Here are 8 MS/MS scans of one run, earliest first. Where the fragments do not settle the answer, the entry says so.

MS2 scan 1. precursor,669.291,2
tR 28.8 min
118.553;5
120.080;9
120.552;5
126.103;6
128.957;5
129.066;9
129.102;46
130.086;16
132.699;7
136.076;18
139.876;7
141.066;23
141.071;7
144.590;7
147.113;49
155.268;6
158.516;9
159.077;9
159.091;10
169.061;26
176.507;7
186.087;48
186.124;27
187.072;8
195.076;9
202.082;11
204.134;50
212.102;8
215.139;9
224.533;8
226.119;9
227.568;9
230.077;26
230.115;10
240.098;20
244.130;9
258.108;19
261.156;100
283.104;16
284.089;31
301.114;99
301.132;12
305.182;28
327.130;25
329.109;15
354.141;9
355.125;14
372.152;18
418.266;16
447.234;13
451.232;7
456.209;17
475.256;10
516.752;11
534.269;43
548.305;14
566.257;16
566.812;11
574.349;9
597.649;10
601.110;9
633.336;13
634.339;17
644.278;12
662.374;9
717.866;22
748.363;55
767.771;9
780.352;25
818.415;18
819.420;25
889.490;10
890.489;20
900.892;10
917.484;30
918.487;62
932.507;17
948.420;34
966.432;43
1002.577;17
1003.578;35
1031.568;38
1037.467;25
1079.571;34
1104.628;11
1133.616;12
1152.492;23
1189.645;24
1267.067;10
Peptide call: ANDAW(+31.99)DVSWGGK
Posterior probability: 0.90
Matched intensity: 50%
Bond coverage: 10 of 11
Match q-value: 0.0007
Matched peaks: 129.102 -> y1-H2O; 130.086 -> y1-NH3; 147.113 -> y1; 159.077 -> int DA-CO; 159.091 -> immonium W; 169.061 -> b2-NH3; 186.087 -> b2; 186.124 -> y2-H2O; 187.072 -> int DA; 202.082 -> int ND-CO; 204.134 -> y2; 230.077 -> int ND; 244.130 -> y3-NH3; 261.156 -> y3; 283.104 -> b3-H2O; 284.089 -> b3-NH3; 301.114 -> b3; 301.132 -> int WGG; 354.141 -> b4-H2O; 355.125 -> b4-NH3; 372.152 -> b4; 447.234 -> y4; 534.269 -> y5; 633.336 -> y6; 748.363 -> y7; 948.420 -> y8-H2O; 966.432 -> y8; 1037.467 -> y9; 1152.492 -> y10

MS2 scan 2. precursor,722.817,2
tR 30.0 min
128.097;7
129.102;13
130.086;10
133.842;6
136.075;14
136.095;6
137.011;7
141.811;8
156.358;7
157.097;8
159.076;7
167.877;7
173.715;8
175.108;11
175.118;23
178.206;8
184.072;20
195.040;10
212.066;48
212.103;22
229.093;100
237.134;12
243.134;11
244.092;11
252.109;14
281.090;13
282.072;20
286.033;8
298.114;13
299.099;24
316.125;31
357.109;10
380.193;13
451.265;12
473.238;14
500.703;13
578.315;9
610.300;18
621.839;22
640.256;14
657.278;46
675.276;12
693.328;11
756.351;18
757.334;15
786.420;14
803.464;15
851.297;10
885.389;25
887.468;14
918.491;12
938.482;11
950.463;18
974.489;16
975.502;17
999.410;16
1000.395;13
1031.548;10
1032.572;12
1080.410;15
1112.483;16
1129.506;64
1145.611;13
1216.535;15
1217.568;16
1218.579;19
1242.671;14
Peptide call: NNSPFEVHNC(+57.02)NL
Posterior probability: 0.90
Matched intensity: 40%
Bond coverage: 5 of 11
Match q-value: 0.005
Matched peaks: 212.066 -> b2-NH3; 229.093 -> b2; 298.114 -> b3-H2O; 299.099 -> b3-NH3; 316.125 -> b3; 473.238 -> int PFEV; 610.300 -> int PFEVH; 640.256 -> y5-NH3; 657.278 -> y5; 756.351 -> y6; 885.389 -> y7; 1112.483 -> y9-NH3; 1129.506 -> y9; 1216.535 -> y10

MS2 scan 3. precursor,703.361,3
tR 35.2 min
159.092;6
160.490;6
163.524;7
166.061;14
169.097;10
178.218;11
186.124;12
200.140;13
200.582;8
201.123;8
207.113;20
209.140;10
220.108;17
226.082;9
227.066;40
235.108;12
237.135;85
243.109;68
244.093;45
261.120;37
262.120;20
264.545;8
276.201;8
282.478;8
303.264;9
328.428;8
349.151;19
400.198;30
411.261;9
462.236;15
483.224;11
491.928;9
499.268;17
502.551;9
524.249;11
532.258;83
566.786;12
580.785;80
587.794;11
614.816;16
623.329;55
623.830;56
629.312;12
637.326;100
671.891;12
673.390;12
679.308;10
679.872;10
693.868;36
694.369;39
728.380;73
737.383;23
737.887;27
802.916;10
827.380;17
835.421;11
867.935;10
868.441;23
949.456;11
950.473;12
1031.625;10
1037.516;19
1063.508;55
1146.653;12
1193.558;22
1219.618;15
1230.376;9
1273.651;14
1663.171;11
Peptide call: VHYVQAHNNPLISFNIQN
Posterior probability: 0.99
Matched intensity: 62%
Bond coverage: 12 of 17
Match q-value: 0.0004
Matched peaks: 201.123 -> int IS; 207.113 -> int SF-CO; 209.140 -> a2; 235.108 -> int SF; 237.135 -> b2; 243.109 -> y2-H2O; 244.093 -> y2-NH3; 261.120 -> y2; 262.120 -> int FN; 349.151 -> int SFN; 400.198 -> b3; 411.261 -> int PLIS; 462.236 -> int YVQA; 499.268 -> b4; 532.258 -> b9²⁺; 580.785 -> b10²⁺; 637.326 -> b11²⁺; 693.868 -> b12²⁺; 694.369 -> b12²⁺ iso1; 728.380 -> b13-H2O²⁺; 737.383 -> b13²⁺; 737.887 -> b13²⁺ iso1; 835.421 -> b7; 867.935 -> b15²⁺; 949.456 -> b8; 1063.508 -> b9; 1273.651 -> b11

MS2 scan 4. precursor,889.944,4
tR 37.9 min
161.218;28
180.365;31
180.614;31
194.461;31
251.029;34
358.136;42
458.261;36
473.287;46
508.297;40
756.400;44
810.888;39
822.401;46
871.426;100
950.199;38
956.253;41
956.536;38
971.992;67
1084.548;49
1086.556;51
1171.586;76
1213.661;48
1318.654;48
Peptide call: VGTRLNDDLTKPFQNDQFFFSSEEYKTVTK isolated at M+2
Posterior probability: 0.60
Not ruled out: another sequence or form [0.40]
Matched peaks: 358.136 -> int QND; 458.261 -> int DLTK; 756.400 -> b7; 871.426 -> b8; 971.992 -> b17²⁺; 1084.548 -> y9; 1171.586 -> y10; 1213.661 -> b11; 1318.654 -> y11

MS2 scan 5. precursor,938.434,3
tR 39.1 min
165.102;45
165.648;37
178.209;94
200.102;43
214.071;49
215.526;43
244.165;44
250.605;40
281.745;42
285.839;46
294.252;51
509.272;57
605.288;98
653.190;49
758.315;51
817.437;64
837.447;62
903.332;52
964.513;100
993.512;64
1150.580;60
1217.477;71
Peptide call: FQHETDGSDAELFAYHFIVSGNEAK isolated at M+1
Posterior probability: 0.60
Not ruled out: another sequence or form [0.40]
Matched peaks: 605.288 -> y6; 758.315 -> b6; 817.437 -> y8; 964.513 -> y9; 1217.477 -> b11

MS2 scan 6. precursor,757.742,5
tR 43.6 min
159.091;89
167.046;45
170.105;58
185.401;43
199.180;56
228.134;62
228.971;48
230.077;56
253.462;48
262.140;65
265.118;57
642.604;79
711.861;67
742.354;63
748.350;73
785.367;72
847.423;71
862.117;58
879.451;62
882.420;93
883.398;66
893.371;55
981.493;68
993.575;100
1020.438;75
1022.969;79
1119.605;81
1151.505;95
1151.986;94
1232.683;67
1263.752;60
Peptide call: NDFHNKFNN(+0.98)GDIPSHADFVEIFDNFVNKEDDK isolated at M+2
Posterior probability: 0.40
Not ruled out: NDFHN(+0.98)KFNNGDIPSHADFVEIFDNFVNKEDDK isolated at M+2 [0.05]; NDFHNKFN(+0.98)NGDIPSHADFVEIFDNFVNKEDDK isolated at M+2 [0.05]; another sequence or form [0.50]
Matched peaks under the best match: 230.077 -> b2; 262.140 -> y2; 742.354 -> y12²⁺; 748.350 -> y6; 847.423 -> y7; 1022.969 -> y17²⁺

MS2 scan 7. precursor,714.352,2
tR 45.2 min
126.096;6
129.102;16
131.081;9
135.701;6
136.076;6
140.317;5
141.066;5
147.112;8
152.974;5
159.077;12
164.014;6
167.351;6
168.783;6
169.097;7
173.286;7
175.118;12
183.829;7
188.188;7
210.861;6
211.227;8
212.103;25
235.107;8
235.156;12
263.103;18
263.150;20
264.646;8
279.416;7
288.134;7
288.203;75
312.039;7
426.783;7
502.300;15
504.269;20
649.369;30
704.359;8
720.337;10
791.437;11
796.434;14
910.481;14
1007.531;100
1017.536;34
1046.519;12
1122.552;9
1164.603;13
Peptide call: GTFDPNFFVDLR
Posterior probability: 0.99
Matched intensity: 60%
Bond coverage: 9 of 11
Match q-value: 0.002
Matched peaks: 131.081 -> a2; 141.066 -> b2-H2O; 159.077 -> b2; 175.118 -> y1; 212.103 -> int PN; 235.107 -> int FD-CO; 263.103 -> int FD; 288.134 -> b3-H2O; 288.203 -> y2; 502.300 -> y4; 504.269 -> y8²⁺; 649.369 -> y5; 720.337 -> int PNFFVD; 796.434 -> y6; 910.481 -> y7; 1007.531 -> y8; 1122.552 -> y9

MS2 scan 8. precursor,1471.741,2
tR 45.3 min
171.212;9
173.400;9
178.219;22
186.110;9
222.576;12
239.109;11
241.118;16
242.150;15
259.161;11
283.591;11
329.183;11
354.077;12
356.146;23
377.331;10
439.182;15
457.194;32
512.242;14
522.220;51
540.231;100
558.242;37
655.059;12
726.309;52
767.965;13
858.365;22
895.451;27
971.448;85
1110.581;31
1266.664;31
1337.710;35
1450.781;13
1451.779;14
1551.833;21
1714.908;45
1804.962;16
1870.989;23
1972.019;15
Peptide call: (+26.02)-VDDTTWNLTGVYTIAGVSKEYQTQVK
Posterior probability: 0.90
Matched intensity: 81%
Bond coverage: 14 of 25
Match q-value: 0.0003
Matched peaks: 241.118 -> b2; 242.150 -> int IAG; 329.183 -> int NLT; 356.146 -> b3; 439.182 -> b4-H2O; 457.194 -> b4; 522.220 -> int EYQT; 540.231 -> b5-H2O; 558.242 -> b5; 726.309 -> b6-H2O; 858.365 -> b7; 895.451 -> y7; 971.448 -> b8; 1110.581 -> y9; 1266.664 -> y11; 1337.710 -> y12; 1450.781 -> y13; 1451.779 -> y13 iso1; 1551.833 -> y14; 1714.908 -> y15; 1870.989 -> y17; 1972.019 -> y18

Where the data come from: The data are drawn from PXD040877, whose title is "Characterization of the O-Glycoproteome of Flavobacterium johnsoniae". organism=Flavobacterium johnsoniae UW101. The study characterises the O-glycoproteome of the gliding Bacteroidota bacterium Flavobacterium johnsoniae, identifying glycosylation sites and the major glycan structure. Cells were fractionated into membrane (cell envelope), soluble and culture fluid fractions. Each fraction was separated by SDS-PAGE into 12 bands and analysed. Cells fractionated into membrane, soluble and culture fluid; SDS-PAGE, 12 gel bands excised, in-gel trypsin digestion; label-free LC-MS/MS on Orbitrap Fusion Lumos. Experimental condition: strain: UW101; extract: SDS-PAGE gel bands, trypsin digest. The digestion used trypsin. The instrument in this experiment was Orbitrap Fusion Lumos.